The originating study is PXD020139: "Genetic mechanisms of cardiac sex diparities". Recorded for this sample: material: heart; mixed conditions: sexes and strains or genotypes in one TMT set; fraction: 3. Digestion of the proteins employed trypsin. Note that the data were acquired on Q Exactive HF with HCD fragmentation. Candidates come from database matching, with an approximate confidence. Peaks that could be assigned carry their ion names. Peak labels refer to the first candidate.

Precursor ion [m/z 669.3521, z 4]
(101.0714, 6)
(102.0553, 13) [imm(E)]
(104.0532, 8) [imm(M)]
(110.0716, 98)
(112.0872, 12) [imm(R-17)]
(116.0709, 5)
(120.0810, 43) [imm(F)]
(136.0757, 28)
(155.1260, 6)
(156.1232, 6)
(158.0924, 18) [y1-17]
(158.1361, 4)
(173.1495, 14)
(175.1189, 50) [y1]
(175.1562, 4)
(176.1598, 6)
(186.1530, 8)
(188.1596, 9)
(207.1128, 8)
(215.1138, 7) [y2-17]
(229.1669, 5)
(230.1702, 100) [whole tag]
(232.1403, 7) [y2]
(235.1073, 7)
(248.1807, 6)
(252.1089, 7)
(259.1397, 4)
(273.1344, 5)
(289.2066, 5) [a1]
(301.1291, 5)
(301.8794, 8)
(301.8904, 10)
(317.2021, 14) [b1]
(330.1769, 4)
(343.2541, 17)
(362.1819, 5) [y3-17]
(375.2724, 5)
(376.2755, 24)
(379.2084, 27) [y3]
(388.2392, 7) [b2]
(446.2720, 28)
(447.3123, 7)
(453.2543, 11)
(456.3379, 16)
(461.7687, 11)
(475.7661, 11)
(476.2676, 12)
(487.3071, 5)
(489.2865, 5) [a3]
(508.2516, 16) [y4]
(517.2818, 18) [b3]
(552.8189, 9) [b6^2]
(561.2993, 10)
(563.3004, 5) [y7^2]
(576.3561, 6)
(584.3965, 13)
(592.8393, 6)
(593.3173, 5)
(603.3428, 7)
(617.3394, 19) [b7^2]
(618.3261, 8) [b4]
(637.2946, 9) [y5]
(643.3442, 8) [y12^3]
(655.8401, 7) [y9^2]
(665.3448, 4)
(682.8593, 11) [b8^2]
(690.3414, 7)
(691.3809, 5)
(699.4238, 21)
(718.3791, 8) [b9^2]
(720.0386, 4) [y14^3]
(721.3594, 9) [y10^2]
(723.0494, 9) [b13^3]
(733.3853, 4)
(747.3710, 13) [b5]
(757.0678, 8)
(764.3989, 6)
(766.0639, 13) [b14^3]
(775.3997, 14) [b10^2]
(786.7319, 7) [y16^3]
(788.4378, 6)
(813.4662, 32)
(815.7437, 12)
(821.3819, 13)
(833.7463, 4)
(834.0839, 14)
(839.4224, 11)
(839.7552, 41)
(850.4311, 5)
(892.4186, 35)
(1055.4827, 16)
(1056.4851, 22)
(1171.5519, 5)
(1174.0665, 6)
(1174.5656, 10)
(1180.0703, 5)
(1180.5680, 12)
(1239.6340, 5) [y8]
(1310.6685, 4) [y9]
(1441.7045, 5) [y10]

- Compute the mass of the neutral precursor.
  With 1.00728 as the proton mass, (m/z − 1.00728) × 4 = 2673.379 Da.

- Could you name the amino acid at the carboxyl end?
  R (arginine).

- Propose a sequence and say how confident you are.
  (+229.16)-SAETEK(+229.16)EMANMK(+229.16)EEFGR
Confidence: 0.99

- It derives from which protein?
  Myosin-6 (Myh6, Q02566), residues 844 to 860.